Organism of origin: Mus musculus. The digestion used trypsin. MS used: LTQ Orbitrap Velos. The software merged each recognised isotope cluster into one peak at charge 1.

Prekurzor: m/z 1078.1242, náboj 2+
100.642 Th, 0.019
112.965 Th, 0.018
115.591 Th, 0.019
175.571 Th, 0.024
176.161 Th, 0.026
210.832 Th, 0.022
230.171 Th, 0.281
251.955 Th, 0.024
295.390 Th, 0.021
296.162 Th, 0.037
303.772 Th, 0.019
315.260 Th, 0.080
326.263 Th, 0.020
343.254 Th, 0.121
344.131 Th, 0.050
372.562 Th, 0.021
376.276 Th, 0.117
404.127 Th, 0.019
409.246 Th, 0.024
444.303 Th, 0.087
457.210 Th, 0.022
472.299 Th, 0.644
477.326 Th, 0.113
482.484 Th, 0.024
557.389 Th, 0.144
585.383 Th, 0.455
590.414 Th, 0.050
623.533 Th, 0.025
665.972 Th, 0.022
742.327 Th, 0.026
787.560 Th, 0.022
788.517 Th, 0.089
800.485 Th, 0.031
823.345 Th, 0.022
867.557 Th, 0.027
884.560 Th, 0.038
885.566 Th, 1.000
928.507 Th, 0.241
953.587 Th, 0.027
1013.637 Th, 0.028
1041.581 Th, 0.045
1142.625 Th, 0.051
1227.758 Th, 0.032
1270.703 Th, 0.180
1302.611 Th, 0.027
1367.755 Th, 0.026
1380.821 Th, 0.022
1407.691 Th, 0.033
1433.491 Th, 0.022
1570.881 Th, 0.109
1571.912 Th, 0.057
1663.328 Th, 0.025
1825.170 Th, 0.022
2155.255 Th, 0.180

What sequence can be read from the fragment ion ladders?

Precursor at m/z 1078.1242 and 2+, hence neutral mass 2154.234 Da.

For the y series, read from the C-terminus and start from water plus a proton (19.018):
y1 376.276: +357.258 = K(+229.16)
y2 477.326: +101.050 = T
y3 590.414: +113.088 = L/I
y5 788.517: +198.103 = maybe P + T; order not shown
y6 885.566: +97.049 = P
y7 1013.637: +128.071 = Q
y9 1227.758: +214.121 = maybe L/I + T; order not shown
y? 1570.881: +343.123 = a gap, not read here
MH+ exceeds the last y ion by 584.36, corresponding to a gap, not read here

With a proton (1.007) as the starting point, the b ladder from the N-terminus reads:
b1 343.254: +342.247 = L/I with the terminal +229.16
b2 472.299: +129.045 = E
b3 585.383: +113.084 = L/I
b? 928.507: +343.124 = a gap, not read here
b? 1041.581: +113.074 = L/I
b? 1142.625: +101.044 = T
b? 1270.703: +128.078 = Q
b? 1367.755: +97.052 = P

From these steps alone: [TMT6plex]-LEL[343.124 Da]LTQP[198.103 Da]LTK[TMT6plex]. Any L could be I.

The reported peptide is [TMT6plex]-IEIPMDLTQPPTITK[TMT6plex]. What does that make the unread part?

343.124 = PMD (calculated 343.120)
198.103 = PT (calculated 198.100)
Total: 2154.238 Da calculated, 2154.234 Da from the precursor.

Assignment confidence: confident, 99%
Fragment assignments:
  230.171 cleaved tag
  296.162 internal PPT
  315.260 a1
  343.254 b1
  344.131 internal PMD
  376.276 y1
  409.246 internal PPTI
  444.303 a2
  472.299 b2
  477.326 y2
  557.389 a3
  585.383 b3
  590.414 y3
  788.517 y5
  867.557 y6-H2O
  885.566 y6
  928.507 b6
  1013.637 y7
  1041.581 b7
  1142.625 b8
  1227.758 y9
  1270.703 b9
  1367.755 b10
  1570.881 y12
  2155.255 parent